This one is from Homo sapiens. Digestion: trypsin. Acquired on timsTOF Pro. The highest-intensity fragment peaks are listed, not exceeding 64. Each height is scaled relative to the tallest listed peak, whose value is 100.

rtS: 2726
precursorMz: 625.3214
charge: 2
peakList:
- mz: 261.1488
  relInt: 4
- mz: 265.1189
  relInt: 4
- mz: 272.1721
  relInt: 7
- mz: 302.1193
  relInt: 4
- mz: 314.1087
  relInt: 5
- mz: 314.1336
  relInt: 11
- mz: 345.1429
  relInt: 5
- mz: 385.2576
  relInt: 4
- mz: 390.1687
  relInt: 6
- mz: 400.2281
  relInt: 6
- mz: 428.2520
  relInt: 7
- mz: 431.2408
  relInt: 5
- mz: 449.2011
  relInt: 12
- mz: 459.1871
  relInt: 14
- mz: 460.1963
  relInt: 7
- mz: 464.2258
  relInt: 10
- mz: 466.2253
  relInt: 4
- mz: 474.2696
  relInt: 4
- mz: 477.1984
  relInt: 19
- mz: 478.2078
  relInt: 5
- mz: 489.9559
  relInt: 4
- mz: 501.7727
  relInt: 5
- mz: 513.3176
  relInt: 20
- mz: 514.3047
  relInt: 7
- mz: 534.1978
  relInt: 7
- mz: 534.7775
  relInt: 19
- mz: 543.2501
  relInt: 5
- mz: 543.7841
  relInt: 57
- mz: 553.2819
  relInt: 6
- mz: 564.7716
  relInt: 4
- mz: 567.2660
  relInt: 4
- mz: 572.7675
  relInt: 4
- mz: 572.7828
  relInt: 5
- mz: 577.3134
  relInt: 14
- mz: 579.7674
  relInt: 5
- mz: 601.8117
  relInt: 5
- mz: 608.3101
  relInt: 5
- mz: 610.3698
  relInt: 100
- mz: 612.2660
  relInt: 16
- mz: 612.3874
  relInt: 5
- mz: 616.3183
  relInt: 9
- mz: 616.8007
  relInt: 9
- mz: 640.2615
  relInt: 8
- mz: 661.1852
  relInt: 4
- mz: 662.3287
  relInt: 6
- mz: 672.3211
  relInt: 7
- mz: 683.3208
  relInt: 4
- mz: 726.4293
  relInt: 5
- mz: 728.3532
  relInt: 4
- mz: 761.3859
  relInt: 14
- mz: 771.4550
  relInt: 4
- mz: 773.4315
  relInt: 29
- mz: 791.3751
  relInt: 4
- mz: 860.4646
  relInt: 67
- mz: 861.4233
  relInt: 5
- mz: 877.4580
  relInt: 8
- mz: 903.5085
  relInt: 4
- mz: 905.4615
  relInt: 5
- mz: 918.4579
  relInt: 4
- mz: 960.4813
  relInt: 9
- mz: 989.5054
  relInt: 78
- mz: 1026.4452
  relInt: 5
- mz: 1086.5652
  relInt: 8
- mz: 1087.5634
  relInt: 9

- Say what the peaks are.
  {"272.1721": "y2", "385.2576": "y3", "513.3176": "y4", "610.3698": "y5", "773.4315": "y6", "860.4646": "y7", "989.5054": "y8", "1086.5652": "y9", "543.7841": "y9++", "390.1687": "b3", "477.1984": "b4", "640.2615": "b5", "534.7775": "y9-H2O++", "459.1871": "b4-H2O", "449.2011": "a4", "612.2660": "a5", "616.3183": "p-H2O++", "616.8007": "p-NH3++", "314.1336": "int(PES)", "1087.5634": "y9 isotope"}

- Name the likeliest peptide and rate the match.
    YPESYPQLPR (confidence 99%)

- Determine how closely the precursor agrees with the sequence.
  The m/z should be 625.3142 in theory, so the error is +11.5 ppm.